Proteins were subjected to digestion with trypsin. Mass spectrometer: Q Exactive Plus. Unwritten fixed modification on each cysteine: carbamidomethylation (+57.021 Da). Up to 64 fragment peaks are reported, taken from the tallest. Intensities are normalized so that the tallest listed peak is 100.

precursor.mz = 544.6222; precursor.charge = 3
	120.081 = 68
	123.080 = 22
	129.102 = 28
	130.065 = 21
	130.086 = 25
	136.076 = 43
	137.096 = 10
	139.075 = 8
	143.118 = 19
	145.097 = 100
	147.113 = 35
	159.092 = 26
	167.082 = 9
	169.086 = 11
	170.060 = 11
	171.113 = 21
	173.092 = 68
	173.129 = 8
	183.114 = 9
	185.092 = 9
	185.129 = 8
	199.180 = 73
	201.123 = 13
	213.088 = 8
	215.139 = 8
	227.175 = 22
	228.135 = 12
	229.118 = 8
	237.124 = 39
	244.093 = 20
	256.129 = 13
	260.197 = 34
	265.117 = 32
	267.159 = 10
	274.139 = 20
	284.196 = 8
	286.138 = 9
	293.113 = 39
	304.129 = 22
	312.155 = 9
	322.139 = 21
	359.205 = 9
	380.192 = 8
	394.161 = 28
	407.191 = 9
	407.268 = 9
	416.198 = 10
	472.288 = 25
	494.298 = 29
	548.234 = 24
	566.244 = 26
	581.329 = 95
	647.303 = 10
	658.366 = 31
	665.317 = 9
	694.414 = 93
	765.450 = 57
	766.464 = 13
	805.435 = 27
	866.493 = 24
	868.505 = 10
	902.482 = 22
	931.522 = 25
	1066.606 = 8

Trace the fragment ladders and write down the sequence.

Since the precursor at m/z 544.6222 has charge 3+, its neutral mass is 1630.845 Da.

Reading the y ions from the C-terminus, with water plus a proton (19.018) as the start:
y1 147.113: +128.095 = K
y2 260.197: +113.084 = L/I
y3 407.268: +147.071 = F
y4 494.298: +87.030 = S
y5 581.329: +87.031 = S
y6 694.414: +113.085 = L/I
y7 765.450: +71.036 = A
y8 866.493: +101.043 = T
y10 1066.606: +200.113 = a gap, perhaps L/I + S, or T + V
Last y -> MH+ (whole peptide): 565.25 = a gap (residues unknown)

b series, N-terminal end first, starting from the mass of a proton (1.007):
b2 173.092: +172.085 = a gap, perhaps A + T
b3 274.139: +101.047 = T
b5 566.244: +292.105 = a gap, perhaps E + Y
b6 665.317: +99.073 = V

Between the cleavages of b 665.317 and y 866.493, by the precursor mass: 101.05 = T

Putting the steps together: (172.085 Da)T(292.105 Da)VTTALSSFLK. This is not a full sequence. Leu and Ile weigh the same, so both are written L.

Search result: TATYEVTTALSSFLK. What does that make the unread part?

TA weighs 172.085, for the gap of 172.085.
YE weighs 292.106, for the gap of 292.105.
The peptide's calculated mass is 1630.845 Da.

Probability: 99%
Fragment ions: y1 at 147.113, y2 at 260.197, y3 at 407.268, y4 at 494.298, y5 at 581.329, y6 at 694.414, y7 at 765.450, y8 at 866.493, y10 at 1066.606, b2 at 173.092, b3 at 274.139, b5 at 566.244, b6 at 665.317, y1-18 at 129.102, y1-17 at 130.086, b3-18 at 256.129, b5-18 at 548.234, b6-18 at 647.303, a2 at 145.097, int. VT-28 at 173.129, int. VT-18 at 183.114, int. AL at 185.129, int. VT at 201.123, int. EV at 229.118, int. TY-28 at 237.124, int. TY at 265.117, int. YE at 293.113, int. SSF-18 at 304.129, int. SSF at 322.139, int. TYE at 394.161, F immonium at 120.081, Y immonium at 136.076